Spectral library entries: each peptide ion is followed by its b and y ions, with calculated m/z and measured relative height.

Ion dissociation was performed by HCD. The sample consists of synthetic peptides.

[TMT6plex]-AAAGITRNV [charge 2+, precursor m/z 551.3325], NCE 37
500.303 / 999 = b4, 435.772 / 989 = b7++, 613.387 / 959 = b5,
301.207 / 639 = b1, 492.793 / 440 = b8++, 372.244 / 400 = b2,
801.458 / 400 = y8, 443.282 / 340 = b3, 714.435 / 300 = b6,
232.129 / 230 = y2, 730.421 / 210 = y7, 659.383 / 170 = y6,
489.278 / 110 = y4, 388.230 / 80 = y3, 118.086 / 30 = y1,
602.362 / 30 = y5

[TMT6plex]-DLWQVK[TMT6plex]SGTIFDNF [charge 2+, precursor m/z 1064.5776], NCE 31
925.017 / 999 = b12++, 793.969 / 420 = b10++, 982.038 / 340 = b13++,
737.427 / 320 = b9++, 867.503 / 260 = b11++, 345.197 / 230 = b1,
772.419 / 180 = b4, 458.281 / 170 = b2, 644.361 / 140 = b3,
871.488 / 130 = b5, 658.392 / 90 = b7++, 1257.668 / 90 = y9,
686.903 / 60 = b8++, 1228.745 / 60 = b6, 1356.736 / 50 = y10,
1484.795 / 40 = y11, 542.225 / 30 = y4, 280.129 / 20 = y2,
1315.777 / 20 = b7, 1473.847 / 20 = b9, 1586.931 / 20 = b10,
1670.874 / 20 = y12, 395.156 / 10 = y3, 655.309 / 10 = y5,
900.410 / 10 = y8, 1372.799 / 10 = b8, 1783.958 / 10 = y13

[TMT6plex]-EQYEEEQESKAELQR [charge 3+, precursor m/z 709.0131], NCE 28
616.341 / 999 = y5, 779.377 / 571 = b4, 416.238 / 500 = y7++,
831.468 / 500 = y7, 908.420 / 500 = b5, 545.304 / 464 = y4,
544.788 / 392 = y9++, 1037.463 / 392 = b6, 960.511 / 357 = y8,
609.310 / 321 = y10++, 175.119 / 285 = y1, 650.335 / 285 = b3,
673.831 / 250 = y11++, 744.436 / 250 = y6, 480.759 / 178 = y8++,
855.389 / 178 = b12++, 1294.564 / 178 = b8, 790.867 / 143 = b11++,
303.178 / 107 = y2, 359.213 / 107 = b1, 487.271 / 107 = b2,
1088.569 / 107 = y9, 1165.521 / 107 = b7, 372.722 / 71 = y6++

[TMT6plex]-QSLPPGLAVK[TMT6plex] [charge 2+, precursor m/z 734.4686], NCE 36
910.592 / 999 = y7, 558.345 / 689 = b3, 445.261 / 500 = b2,
455.800 / 250 = y7++, 813.540 / 250 = y6, 376.276 / 240 = y1,
358.229 / 230 = b1, 546.381 / 130 = y3, 475.344 / 120 = y2,
716.487 / 100 = y5, 1110.708 / 80 = y9, 655.398 / 60 = b4,
1023.676 / 60 = y8, 993.593 / 50 = b8, 407.273 / 40 = y6++,
659.465 / 40 = y4, 922.556 / 40 = b7, 1092.661 / 40 = b9,
752.450 / 30 = b5, 809.472 / 30 = b6, 512.342 / 20 = y8++

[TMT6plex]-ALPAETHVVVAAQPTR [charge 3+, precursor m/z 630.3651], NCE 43
414.291 / 999 = b2, 812.472 / 659 = b6, 711.424 / 639 = b5,
841.489 / 639 = y8, 301.207 / 390 = b1, 742.421 / 360 = y7,
940.557 / 330 = y9, 582.381 / 310 = b4, 475.269 / 290 = b7++,
643.352 / 240 = y6, 175.119 / 180 = y1, 373.219 / 180 = y3,
572.315 / 120 = y5, 524.803 / 100 = b8++, 511.344 / 40 = b3,
574.337 / 40 = b9++, 501.278 / 30 = y4, 1077.616 / 30 = y10,
276.167 / 10 = y2, 623.871 / 10 = b10++, 949.530 / 10 = b7,
1178.664 / 10 = y11

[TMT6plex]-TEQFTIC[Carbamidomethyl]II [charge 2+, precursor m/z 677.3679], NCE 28
949.519 / 999 = b6, 836.435 / 799 = b5, 1109.550 / 629 = b7,
405.217 / 360 = y3, 735.387 / 340 = b4, 245.186 / 250 = y2,
588.319 / 150 = b3

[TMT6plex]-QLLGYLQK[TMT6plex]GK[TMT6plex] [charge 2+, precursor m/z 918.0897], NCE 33
358.229 / 999 = b1, 471.313 / 929 = b2, 584.397 / 889 = b3,
1251.782 / 819 = y7, 739.479 / 480 = y9++, 376.276 / 460 = y1,
433.297 / 460 = y2, 1477.951 / 450 = y9, 1364.867 / 430 = y8,
1031.698 / 410 = y5, 641.418 / 370 = b4, 804.482 / 350 = b5,
701.945 / 220 = b8++, 626.395 / 210 = y7++, 1194.761 / 210 = y6,
682.937 / 180 = y8++, 1045.624 / 140 = b7, 730.456 / 120 = b9++,
1402.882 / 120 = b8, 597.884 / 80 = y6++

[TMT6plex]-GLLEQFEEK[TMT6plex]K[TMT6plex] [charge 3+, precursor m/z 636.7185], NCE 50
287.192 / 999 = b1, 400.276 / 969 = b2, 513.360 / 529 = b3,
642.402 / 490 = b4, 376.276 / 380 = y1, 770.461 / 280 = b5,
917.529 / 90 = b6, 1046.572 / 70 = b7, 733.534 / 40 = y2,
367.270 / 30 = y2++, 991.619 / 30 = y4, 1138.687 / 30 = y5,
1175.615 / 30 = b8

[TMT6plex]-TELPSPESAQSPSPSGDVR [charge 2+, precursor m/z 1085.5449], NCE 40
460.260 / 999 = b2, 274.187 / 799 = y2, 573.345 / 360 = b3,
1597.745 / 300 = y16, 331.218 / 220 = b1, 175.119 / 180 = y1,
814.405 / 150 = y8, 757.429 / 120 = b5, 1187.565 / 120 = y12,
1413.661 / 110 = y14, 901.437 / 90 = y9, 630.321 / 70 = y6,
670.397 / 50 = b4, 1269.652 / 50 = b10, 1500.693 / 50 = y15,
1710.829 / 50 = y17, 983.525 / 40 = b7, 1070.557 / 40 = b8,
1100.533 / 40 = y11, 1029.496 / 30 = y10, 1141.594 / 30 = b9,
389.214 / 20 = y3, 446.236 / 20 = y4, 1316.608 / 20 = y13,
1356.684 / 20 = b11, 1839.872 / 20 = y18, 717.353 / 10 = y7